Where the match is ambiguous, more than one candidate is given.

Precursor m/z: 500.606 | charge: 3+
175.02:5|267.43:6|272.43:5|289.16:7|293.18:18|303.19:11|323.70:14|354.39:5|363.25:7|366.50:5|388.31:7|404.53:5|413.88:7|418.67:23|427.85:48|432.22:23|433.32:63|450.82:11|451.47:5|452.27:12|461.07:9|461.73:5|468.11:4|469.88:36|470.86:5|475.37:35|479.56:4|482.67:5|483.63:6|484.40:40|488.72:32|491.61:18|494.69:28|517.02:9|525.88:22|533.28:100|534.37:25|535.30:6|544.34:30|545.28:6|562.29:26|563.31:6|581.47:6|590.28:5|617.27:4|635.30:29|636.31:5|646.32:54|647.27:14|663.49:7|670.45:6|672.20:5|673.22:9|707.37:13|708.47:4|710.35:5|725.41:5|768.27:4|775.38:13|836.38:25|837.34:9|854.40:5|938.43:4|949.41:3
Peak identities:
175.02: y1 +R
303.19: y2 +Q
432.22: y3 +E
533.28: y4 +T
646.32: y5 +I
323.70: y5(2+)
775.38: y6 +E
388.31: y6(2+)
938.43: y7 +Y
469.88: y7(2+)
562.29: b2 +EK[TMTpro]
725.41: b3 +Y
363.25: b3(2+)
854.40: b4 +E
427.85: b4(2+)
484.40: b5(2+) +I
663.49: b8(2+) +TEQ
544.34: b2-H2O
707.37: b3-H2O
418.67: b4-H2O(2+)
475.37: b5-H2O(2+)
525.88: b6-H2O(2+)
494.69: p-H2O(3+)
563.31: b2+i
647.27: y5+i
Rank 1: EK[TMTpro]YEITEQR 0.99
Modifications: a TMTpro tag on K2
Chemical formula: C59[13C]7H107N15[15N]2O22
Calculated monoisotopic mass: 1498.7952 Da
Intensity explained: 59%
Bonds covered: 7 of 8
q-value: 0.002
Source protein: Large ribosomal subunit protein eL6 (RPL6, Q02878)
Neutral mass: 1498.796 Da

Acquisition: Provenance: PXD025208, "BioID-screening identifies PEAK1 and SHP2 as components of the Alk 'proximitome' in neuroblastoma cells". The origin of the sample is Homo sapiens. Streptavidin pull-down of biotinylated proteins, on-bead LysC/trypsin digestion, TMTpro 16-plex labelling, high-pH reversed-phase fractionation into 5 fractions; nanoLC C18 on Orbitrap Fusion Lumos, SPS-MS3 reporter quantitation. Sample details: strain: neuroblastoma cell line expressing inducible ALK-BirA*; material: cells; extract: streptavidin pull-down of biotinylated proteins. The proteins had been digested by trypsin. MS/MS on Orbitrap Fusion Lumos, fragmentation by CID. The fragment scans are low resolution (about ±0.5 m/z).